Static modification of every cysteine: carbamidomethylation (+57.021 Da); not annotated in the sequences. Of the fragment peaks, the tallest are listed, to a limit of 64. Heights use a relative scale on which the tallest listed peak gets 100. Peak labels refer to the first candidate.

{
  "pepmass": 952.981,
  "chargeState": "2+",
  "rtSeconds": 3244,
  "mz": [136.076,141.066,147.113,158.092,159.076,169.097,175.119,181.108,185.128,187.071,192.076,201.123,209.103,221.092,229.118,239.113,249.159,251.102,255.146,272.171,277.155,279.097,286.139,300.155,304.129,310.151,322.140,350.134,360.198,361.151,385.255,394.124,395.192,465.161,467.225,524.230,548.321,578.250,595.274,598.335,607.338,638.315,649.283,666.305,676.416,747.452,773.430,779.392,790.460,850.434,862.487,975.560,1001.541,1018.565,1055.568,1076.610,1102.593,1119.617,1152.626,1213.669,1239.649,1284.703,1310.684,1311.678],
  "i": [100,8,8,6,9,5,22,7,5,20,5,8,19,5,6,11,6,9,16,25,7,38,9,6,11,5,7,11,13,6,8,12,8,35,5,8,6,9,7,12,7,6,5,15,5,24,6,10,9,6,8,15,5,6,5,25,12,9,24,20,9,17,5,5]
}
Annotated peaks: nothing assigned
Interpretation: no reliable match

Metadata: Digestion protease: trypsin. Tandem mass spectra were obtained by HCD.